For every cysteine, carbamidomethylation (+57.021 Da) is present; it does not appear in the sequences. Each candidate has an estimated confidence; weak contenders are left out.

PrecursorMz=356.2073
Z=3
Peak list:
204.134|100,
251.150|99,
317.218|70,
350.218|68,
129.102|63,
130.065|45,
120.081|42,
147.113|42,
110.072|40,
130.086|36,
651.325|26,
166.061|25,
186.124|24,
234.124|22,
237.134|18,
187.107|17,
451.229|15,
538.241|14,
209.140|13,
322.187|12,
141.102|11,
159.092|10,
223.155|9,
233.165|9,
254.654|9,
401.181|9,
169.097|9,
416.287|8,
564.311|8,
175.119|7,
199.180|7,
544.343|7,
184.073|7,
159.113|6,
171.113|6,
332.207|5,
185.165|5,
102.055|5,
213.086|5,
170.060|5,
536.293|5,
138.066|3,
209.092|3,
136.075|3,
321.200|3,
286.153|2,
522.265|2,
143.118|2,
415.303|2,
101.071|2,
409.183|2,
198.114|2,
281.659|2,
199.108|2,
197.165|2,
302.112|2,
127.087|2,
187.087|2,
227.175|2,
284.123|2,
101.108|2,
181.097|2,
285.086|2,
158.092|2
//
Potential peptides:
#1 IHVWDVLGK, secure, 99%
Mods: none | Molecular formula: C51H79N13O12 | Calculated monoisotopic mass: 1065.5971 Da | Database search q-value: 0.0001 | Protein: Ski8 (NCU03517, Q7RVN5) | Location: 137-145 | Taxon: Neurospora crassa | Stretches of unproven order: I1-H2
Annotated peaks: 204.134 [y2], 251.150 [b2], 317.218 [y3], 350.218 [b3], 129.102 [y1-H2O], 147.113 [y1], 110.072 [imm. H], 130.086 [y1-NH3], 651.325 [b5], 186.124 [y2-H2O], 237.134 [internal HV], 187.107 [y2-NH3], 538.241 [internal HVWD], 209.140 [internal HV-CO], 159.092 [imm. W], 223.155 [a2], 401.181 [internal VWD], 416.287 [y4], 159.113 [y3++], 171.113 [internal LG], 332.207 [b3-H2O], 536.293 [b4], 286.153 [internal VW], 143.118 [internal LG-CO], 302.112 [internal WD], 101.108 [imm. K]

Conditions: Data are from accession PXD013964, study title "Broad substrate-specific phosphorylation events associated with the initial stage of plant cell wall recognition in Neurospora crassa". Sample source (organism): Neurospora crassa. Conditions of this sample: strain: FGSC 2489; genotype: wild type; medium: Vogel's salts, pre-grown on 2% sucrose; treatment: glucomannodextrins; dose: 2 mM; time: 2 minute. The proteins underwent trypsin digestion. Mass spectrometer used: Q Exactive.